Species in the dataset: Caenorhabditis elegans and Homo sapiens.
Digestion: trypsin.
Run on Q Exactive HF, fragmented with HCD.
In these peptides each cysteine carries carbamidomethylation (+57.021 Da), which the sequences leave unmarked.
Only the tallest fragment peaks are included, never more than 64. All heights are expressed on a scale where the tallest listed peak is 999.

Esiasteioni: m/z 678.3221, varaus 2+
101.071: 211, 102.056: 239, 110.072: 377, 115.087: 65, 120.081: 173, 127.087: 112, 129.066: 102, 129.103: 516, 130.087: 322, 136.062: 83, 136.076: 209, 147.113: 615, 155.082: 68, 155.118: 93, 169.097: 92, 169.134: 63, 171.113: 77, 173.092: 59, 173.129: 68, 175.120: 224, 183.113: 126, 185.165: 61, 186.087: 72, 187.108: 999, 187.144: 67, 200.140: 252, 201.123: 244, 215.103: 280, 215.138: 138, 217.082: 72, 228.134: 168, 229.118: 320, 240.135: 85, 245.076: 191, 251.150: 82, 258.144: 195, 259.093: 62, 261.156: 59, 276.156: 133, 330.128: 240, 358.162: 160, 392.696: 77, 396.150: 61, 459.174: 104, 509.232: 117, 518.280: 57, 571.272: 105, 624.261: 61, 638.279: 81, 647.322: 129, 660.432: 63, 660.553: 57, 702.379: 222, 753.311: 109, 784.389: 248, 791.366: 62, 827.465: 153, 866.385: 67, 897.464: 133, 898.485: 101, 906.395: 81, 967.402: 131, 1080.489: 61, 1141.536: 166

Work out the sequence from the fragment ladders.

Given a precursor m/z of 678.3221 and a charge of 2+, the neutral mass equals 1354.630 Da.

y ladder, read from the C-terminal end, beginning with water plus a proton (19.018):
y1 147.113: +128.095 = K
y2 276.156: +129.043 = E
y4 518.280: +242.124 = perhaps E + L/I, or K + N (order unknown)
y5 647.322: +129.042 = E
y6 784.389: +137.067 = H
y7 897.464: +113.075 = L/I
y9 1141.536: +244.072 = perhaps D + E, or M(+15.99) + P (order unknown)
Taking the last y ion from MH+ leaves 214.10 = perhaps D + V (order unknown)

b series from the N-terminal end, starting value H+ (1.007):
b2 215.103: +214.096 = perhaps D + V (order unknown)
b3 330.128: +115.025 = D
b4 459.174: +129.046 = E
b? 967.402: +508.228 = residues left unassigned
b? 1080.489: +113.087 = L/I
Last b ion to MH+ minus water: 257.14 = perhaps E + K, or R + T (order unknown)

Joining the ladders at b 967.402 and y 518.280: 129.04 = E

Together the steps give <214.096>DELHEELEK, with each open stretch written as its mass. Read L as L or I.

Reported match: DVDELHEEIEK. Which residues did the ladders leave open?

- DV: calculated 214.095, observed 214.096
Peptide mass: 1354.625 Da (calculated).

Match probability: 99%
Fragment matches: 102.056 [imm. E] | 110.072 [imm. H] | 129.103 [y1-H2O] | 130.087 [y1-NH3] | 147.113 [y1] | 187.108 [a2] | 215.103 [b2] | 217.082 [internal DE-CO] | 245.076 [internal DE] | 251.150 [internal LH] | 258.144 [y2-H2O] | 259.093 [internal EE] | 276.156 [y2] | 330.128 [b3] | 358.162 [internal DEL] | 392.696 [y6^2] | 396.150 [internal HEE] | 459.174 [b4] | 509.232 [internal ELHE] | 518.280 [y4] | 571.272 [y9^2] | 647.322 [y5] | 784.389 [y6] | 897.464 [y7] | 967.402 [b8] | 1080.489 [b9] | 1141.536 [y9]